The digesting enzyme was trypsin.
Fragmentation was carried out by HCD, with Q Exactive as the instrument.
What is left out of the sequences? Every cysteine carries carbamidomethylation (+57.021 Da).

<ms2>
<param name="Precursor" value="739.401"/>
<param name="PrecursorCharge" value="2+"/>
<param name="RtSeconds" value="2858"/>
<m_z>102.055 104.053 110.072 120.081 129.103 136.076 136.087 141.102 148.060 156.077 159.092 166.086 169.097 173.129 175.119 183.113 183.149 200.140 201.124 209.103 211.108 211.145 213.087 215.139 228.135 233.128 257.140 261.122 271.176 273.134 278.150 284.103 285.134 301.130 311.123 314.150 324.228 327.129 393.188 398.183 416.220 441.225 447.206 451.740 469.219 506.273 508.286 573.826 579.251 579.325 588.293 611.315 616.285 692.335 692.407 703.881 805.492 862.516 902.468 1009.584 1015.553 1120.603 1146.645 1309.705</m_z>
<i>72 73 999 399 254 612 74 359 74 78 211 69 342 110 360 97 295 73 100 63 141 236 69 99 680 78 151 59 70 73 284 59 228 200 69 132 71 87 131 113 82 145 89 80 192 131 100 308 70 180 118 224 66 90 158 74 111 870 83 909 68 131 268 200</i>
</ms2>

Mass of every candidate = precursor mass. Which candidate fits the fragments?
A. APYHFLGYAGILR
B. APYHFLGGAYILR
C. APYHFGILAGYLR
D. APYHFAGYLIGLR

C, APYHFGILAGYLR. Totals of matched b and y ions: 11 for A, 11 for B, 14 for C and 10 for D.

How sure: confident, 99%
Matched peaks:
| m/z | ion |
|---|---|
| 110.072 | imm. H |
| 120.081 | imm. F |
| 136.076 | imm. Y |
| 141.102 | a2 |
| 169.097 | b2 |
| 175.119 | y1 |
| 233.128 | internal-PY-CO |
| 257.140 | internal-HF-CO |
| 261.122 | internal-PY |
| 271.176 | y2-NH3 |
| 273.134 | internal-YH-CO |
| 285.134 | internal-HF |
| 301.130 | internal-YH |
| 314.150 | b3-H2O |
| 398.183 | internal-PYH |
| 441.225 | a4 |
| 469.219 | b4 |
| 508.286 | y4 |
| 573.826 | y10++ |
| 579.325 | y5 |
| 588.293 | a5 |
| 616.285 | b5 |
| 692.407 | y6 |
| 703.881 | y12++ |
| 805.492 | y7 |
| 862.516 | y8 |
| 1009.584 | y9 |
| 1146.645 | y10 |
| 1309.705 | y11 |